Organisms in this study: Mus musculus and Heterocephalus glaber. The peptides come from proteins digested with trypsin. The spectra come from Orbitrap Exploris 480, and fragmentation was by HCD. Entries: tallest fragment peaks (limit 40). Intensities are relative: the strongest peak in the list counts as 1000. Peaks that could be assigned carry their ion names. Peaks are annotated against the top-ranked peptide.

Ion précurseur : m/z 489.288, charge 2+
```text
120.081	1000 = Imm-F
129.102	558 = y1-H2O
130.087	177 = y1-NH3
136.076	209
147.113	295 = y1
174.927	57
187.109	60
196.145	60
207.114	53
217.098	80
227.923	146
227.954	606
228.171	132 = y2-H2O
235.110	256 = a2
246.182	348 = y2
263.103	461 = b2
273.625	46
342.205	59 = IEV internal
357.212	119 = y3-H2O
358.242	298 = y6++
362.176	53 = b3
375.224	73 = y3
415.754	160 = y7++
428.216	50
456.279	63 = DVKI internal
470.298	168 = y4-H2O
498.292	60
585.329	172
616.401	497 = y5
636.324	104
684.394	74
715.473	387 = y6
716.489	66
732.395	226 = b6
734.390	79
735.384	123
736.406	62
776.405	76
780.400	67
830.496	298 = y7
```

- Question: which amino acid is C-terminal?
  Lysine (K).

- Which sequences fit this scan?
  FDVKIEVK - almost certain